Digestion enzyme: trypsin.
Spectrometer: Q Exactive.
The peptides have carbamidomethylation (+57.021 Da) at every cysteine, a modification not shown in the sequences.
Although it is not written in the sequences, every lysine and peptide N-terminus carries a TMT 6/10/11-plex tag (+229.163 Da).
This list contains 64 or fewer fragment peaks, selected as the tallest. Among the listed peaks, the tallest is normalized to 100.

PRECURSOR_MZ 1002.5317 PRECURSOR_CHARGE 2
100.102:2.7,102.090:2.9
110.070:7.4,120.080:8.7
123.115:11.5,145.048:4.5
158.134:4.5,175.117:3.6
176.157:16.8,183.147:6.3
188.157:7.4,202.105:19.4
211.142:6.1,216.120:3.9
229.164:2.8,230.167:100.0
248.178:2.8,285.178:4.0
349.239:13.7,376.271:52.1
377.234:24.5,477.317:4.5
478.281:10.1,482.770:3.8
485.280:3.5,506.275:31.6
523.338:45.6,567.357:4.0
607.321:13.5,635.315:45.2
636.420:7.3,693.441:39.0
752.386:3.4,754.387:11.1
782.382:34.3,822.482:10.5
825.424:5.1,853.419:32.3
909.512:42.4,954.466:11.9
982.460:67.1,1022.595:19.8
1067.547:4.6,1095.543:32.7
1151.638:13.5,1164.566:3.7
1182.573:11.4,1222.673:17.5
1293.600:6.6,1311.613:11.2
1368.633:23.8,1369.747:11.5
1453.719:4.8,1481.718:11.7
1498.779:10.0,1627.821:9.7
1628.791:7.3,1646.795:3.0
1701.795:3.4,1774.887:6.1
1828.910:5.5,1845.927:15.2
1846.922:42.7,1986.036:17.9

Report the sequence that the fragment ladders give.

A precursor at m/z 1002.5317 with charge 2+ means a neutral mass of 2003.049 Da.

The y series is read from the C-terminus and starts from water plus a proton (19.018):
y1 376.271: +357.253 = K(+229.16)
y2 523.338: +147.067 = F
y3 636.420: +113.082 = L/I
y4 693.441: +57.021 = G
y5 822.482: +129.041 = E
y6 909.512: +87.030 = S
y7 1022.595: +113.083 = L/I
y8 1151.638: +129.043 = E
y9 1222.673: +71.035 = A
y10 1369.747: +147.074 = F
y11 1498.779: +129.032 = E
y12 1627.821: +129.042 = E
Difference between MH+ and the last y ion: 376.24 = F with the terminal +229.16

b ladder, read from the N-terminal end, beginning with a proton (1.007):
b1 377.234: +376.227 = F with the terminal +229.16
b2 506.275: +129.041 = E
b3 635.315: +129.040 = E
b4 782.382: +147.067 = F
b5 853.419: +71.037 = A
b6 982.460: +129.041 = E
b7 1095.543: +113.083 = L/I
b8 1182.573: +87.030 = S
b9 1311.613: +129.040 = E
b10 1368.633: +57.020 = G
b11 1481.718: +113.085 = L/I
b12 1628.791: +147.073 = F
Subtracting water and the last b ion from MH+: 357.25 = K(+229.16)

The match is the peptide FEEFAEISEGIFK. Its calculated mass is 2003.066 Da. The steps do not tell L from I, so the letters chosen there are not shown by the ladders.

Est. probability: 0.99
What each peak is:
230.167 → intact tag
982.460 → b6
376.271 → y1
523.338 → y2
635.315 → b3
909.512 → y6
693.441 → y4
782.382 → b4
1095.543 → b7
853.419 → b5
506.275 → b2
377.234 → b1
1368.633 → b10
1022.595 → y7
1222.673 → y9
349.239 → a1
1151.638 → y8
607.321 → a3
954.466 → a6
1481.718 → b11
1369.747 → y10
1182.573 → b8
1311.613 → b9
754.387 → a4
822.482 → y5
478.281 → a2
1498.779 → y11
1627.821 → y12
120.080 → Imm-F
636.420 → y3
1628.791 → b12
1293.600 → b9-H2O
825.424 → a5
1453.719 → a11
1067.547 → a7
1164.566 → b8-H2O